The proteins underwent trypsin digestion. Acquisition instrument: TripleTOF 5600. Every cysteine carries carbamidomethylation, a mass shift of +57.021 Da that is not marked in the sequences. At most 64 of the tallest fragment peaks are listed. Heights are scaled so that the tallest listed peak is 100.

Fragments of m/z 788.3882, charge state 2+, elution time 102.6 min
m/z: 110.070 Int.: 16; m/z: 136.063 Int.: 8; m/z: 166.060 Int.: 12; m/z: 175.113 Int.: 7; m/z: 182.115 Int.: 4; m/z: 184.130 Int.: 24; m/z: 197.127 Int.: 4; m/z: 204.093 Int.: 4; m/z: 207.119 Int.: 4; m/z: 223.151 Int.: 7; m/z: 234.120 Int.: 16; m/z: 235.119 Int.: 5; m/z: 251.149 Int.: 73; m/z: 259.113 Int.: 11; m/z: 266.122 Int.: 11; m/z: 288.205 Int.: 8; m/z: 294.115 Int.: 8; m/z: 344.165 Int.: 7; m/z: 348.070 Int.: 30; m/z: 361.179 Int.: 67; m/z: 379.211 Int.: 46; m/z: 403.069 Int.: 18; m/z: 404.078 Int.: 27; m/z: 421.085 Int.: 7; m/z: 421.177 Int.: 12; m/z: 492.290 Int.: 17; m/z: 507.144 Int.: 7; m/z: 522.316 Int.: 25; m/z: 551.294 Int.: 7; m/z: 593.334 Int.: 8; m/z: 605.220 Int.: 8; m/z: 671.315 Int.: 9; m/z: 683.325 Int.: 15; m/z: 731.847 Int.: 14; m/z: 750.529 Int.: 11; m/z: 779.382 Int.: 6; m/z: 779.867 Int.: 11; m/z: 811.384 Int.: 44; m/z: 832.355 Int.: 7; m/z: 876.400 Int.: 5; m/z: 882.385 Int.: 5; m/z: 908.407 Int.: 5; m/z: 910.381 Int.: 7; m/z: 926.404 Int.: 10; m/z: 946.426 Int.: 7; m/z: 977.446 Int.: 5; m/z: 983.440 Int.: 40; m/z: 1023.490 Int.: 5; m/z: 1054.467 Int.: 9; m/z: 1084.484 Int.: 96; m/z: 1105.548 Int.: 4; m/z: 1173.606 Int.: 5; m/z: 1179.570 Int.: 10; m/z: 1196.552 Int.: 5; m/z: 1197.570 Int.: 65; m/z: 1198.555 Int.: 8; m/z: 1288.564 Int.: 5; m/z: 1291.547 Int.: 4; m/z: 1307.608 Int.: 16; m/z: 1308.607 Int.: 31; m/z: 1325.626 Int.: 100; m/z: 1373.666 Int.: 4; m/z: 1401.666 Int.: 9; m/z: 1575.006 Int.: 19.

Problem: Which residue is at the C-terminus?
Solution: Arginine, R.

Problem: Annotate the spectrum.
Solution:
* 110.070 = imm H
* 235.119 = internal-PH
* 251.149 = b2
* 266.122 = internal-HQ
* 288.205 = y2
* 379.211 = b3
* 492.290 = b4
* 522.316 = y4
* 593.334 = b5
* 731.847 = y12^2
* 779.382 = precursor-H2O^2
* 779.867 = precursor-NH3^2
* 811.384 = y6
* 908.407 = y7-H2O
* 926.404 = y7
* 983.440 = y8
* 1054.467 = b9
* 1084.484 = y9
* 1179.570 = y10-H2O
* 1197.570 = y10
* 1288.564 = b11
* 1307.608 = y11-H2O
* 1308.607 = y11-NH3
* 1325.626 = y11
* 1373.666 = a12
* 1401.666 = b12

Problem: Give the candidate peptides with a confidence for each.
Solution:
1) LHQITGDQ(deam)CPHLR | very high

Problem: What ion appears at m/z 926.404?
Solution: The peak at m/z 926.404 belongs to y7, i.e. the last 7 residues (DQCPHLR), charge 1+.

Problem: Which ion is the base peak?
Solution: m/z 1325.626 is due to y11, that is, the last 11 residues (QITGDQCPHLR), charge 1+.

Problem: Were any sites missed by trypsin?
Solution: Count: 0.